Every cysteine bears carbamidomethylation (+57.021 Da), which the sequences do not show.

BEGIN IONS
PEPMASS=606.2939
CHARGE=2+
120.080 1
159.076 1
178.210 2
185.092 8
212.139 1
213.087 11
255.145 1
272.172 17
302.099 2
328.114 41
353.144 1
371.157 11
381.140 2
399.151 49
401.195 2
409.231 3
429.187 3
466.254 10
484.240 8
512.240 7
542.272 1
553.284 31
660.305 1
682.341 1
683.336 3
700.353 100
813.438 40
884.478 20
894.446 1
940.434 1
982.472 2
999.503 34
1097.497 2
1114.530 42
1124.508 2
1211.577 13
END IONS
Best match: PDDAIFSGHPR
Posterior probability: 0.99
Modified residues: none | Chemical formula: C53H78N16O17 | Monoisotopic mass: 1210.5731 Da | Cleavages seen: 9 of 10 | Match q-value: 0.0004 | Protein: Glutamate--cysteine ligase (LOC113492726, A0A7E5VCZ2) | Location: 209-219 | Protein's organism: Trichoplusia ni | Observed mass: 1210.573 Da
Annotation: 700.35 is y6, 399.15 is b4, 1114.53 is y10, 328.11 is b3, 813.44 is y7, 999.50 is y9, 553.28 is y5, 884.48 is y8, 272.17 is y2, 1211.58 is prec, 371.16 is a4, 213.09 is b2, 466.25 is y4, 185.09 is a2, 484.24 is a5, 512.24 is b5, 409.23 is y3, 429.19 is FSGH internal, 1097.50 is y10-NH3, 381.14 is b4-H2O, 982.47 is y9-NH3, 302.10 is DDA internal, 255.15 is y2-NH3, 682.34 is y6-H2O, 120.08 is imm. F

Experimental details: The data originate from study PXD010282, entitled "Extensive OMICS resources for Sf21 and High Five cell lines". Species in the dataset: Spodoptera frugiperda and Trichoplusia ni. Conditions of this sample: strain: High Five; material: cells; extract: tryptic peptides, high pH reversed-phase prefractionated; method: MaxQuant Andromeda peak list, HCD FTMS. For digestion, trypsin was used. Charge deconvolution was applied to those fragments whose charge was readable.